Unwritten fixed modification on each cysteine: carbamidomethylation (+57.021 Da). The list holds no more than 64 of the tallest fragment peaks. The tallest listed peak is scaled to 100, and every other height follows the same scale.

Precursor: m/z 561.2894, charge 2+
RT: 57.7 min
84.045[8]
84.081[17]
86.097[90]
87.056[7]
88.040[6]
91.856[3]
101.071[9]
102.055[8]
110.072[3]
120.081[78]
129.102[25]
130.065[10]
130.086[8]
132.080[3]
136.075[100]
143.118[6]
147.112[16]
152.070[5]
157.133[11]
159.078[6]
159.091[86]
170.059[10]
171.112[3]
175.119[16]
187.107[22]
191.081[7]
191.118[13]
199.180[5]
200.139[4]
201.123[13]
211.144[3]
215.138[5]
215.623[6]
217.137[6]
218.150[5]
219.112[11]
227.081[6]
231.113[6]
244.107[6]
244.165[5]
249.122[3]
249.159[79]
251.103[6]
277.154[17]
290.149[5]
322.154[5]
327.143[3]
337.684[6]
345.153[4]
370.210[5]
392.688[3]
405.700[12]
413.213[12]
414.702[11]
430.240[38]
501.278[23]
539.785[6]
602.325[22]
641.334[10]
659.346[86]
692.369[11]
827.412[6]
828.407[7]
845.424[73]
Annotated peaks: 175.119: y1 +R | 430.240: y4 +PTG | 501.278: y5 +A | 602.325: y6 +T | 659.346: y7 +G | 845.424: y8 +W | 277.154: b2 +LY | 413.213: y4-NH3 | 641.334: y7-H2O | 827.412: y8-H2O | 414.702: y8-NH3^2+ | 249.159: a2 | 159.078: GT internal | 244.107: WG internal | 327.143: WGT-H2O internal | 345.153: WGT internal | 86.097: Imm-L/I | 136.075: Imm-Y | 159.091: Imm-W
What it could be:
1. LYWGTAPTGR [0.99]
Chemical formula: C52H76N14O14
Theoretical neutral mass: 1120.5665 Da
Error: -2.0 ppm
Explained intensity: 62%
Backbone bonds with an ion: 6 of 9
Protein's organism: Saccharomyces cerevisiae
Order not shown by the fragments: L1-Y2, P7-G9

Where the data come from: Derived from Saccharomyces cerevisiae. Sample conditions: strain: S288c (ATCC 204508); material: tryptic digest of whole cells with spiked-in protein digests; spike-in mixture: sample 1. The protease used was trypsin. Note that the data were acquired on Q Exactive with HCD fragmentation.